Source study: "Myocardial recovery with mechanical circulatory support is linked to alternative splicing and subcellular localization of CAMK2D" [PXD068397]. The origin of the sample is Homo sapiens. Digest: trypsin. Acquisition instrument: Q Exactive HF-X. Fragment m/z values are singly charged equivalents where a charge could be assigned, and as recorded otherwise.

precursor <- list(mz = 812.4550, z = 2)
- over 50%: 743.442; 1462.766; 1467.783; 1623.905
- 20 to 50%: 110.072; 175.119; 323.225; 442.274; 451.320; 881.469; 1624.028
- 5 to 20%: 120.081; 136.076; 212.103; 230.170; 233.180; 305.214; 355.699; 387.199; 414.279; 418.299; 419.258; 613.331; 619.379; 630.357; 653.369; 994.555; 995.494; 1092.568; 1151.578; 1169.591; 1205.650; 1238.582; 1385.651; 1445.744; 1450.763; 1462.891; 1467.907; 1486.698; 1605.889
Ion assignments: 175.12: y1 +R | 630.36: y6 | 743.44: y7 +I | 1092.57: y10 +SFD | 1205.65: y11 +L | 419.26: b1 +(+304.21)-N | 619.38: b3 +LS | 881.47: b5 +FD | 994.56: b6 +I | 613.33: y6-NH3 | 1623.91: parent | 120.08: immonium F | 305.21: tag ion
Potential peptides: {"(+304.21)-NLSFDIPTGSLR": "99%"}
Mods: a TMTpro tag on the N-terminus
Calculated monoisotopic mass: 1622.8953 Da
Mass error: +0.1 ppm
Intensity explained: 40%
Bonds covered: 6 of 11
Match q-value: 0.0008
From protein: Intermembrane lipid transfer protein VPS13D (VPS13D, Q5THJ4)
Location: 1025-1036
Protein's organism: Homo sapiens
Precursor neutral mass: 1622.895 Da
Order taken from the database: F4-D5, P7-L11